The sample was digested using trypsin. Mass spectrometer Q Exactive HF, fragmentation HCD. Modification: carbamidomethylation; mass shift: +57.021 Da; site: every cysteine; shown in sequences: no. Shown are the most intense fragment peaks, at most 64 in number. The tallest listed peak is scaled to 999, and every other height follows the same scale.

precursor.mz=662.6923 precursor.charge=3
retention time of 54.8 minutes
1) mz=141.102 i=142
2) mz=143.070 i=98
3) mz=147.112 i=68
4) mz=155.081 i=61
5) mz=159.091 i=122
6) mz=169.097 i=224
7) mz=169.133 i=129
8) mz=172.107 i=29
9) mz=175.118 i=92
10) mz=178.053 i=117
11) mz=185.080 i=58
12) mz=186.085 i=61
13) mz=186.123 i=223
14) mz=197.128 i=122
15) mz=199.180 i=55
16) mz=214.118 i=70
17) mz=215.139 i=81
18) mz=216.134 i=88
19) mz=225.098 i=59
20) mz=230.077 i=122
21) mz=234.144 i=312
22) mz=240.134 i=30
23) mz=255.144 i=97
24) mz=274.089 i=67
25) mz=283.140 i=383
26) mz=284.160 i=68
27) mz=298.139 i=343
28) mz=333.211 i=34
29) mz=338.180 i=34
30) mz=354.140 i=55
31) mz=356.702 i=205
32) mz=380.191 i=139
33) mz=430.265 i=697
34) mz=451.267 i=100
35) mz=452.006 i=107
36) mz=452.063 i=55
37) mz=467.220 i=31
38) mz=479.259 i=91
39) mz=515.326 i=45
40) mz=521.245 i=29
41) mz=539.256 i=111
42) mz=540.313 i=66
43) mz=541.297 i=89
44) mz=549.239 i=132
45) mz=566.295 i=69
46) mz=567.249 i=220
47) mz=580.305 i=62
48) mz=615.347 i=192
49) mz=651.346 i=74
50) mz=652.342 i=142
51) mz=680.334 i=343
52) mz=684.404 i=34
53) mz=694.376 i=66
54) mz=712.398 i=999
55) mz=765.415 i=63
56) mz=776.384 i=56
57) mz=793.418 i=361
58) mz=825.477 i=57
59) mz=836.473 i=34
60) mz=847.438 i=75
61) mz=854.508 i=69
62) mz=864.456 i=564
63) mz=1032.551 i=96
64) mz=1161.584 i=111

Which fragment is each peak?
mz,ion
141.102,int AP-CO
147.112,y1
155.081,int PG
169.097,int AP
169.133,int PV-CO
186.085,int GQ
186.123,a2
197.128,int PV
214.118,b2
216.134,y2-H2O
225.098,int SH
234.144,y2
240.134,int APA
283.140,int PGQ
284.160,int PVS
298.139,int PAE
333.211,y3
338.180,int SHL
354.140,int ESH
356.702,y7^2
380.191,int PGQP
430.265,y4
451.267,int SHLL
479.259,int PGQPV
539.256,a5
540.313,y5-H2O
541.297,y5-NH3
549.239,b5-H2O
566.295,int PGQPVS
567.249,b5
615.347,y6
652.342,a6
680.334,b6
712.398,y7
793.418,b7
825.477,y8
864.456,b8
1032.551,b10
1161.584,b11

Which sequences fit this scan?
NVESHLLAPAEIPGQPVSK
How sure: 0.99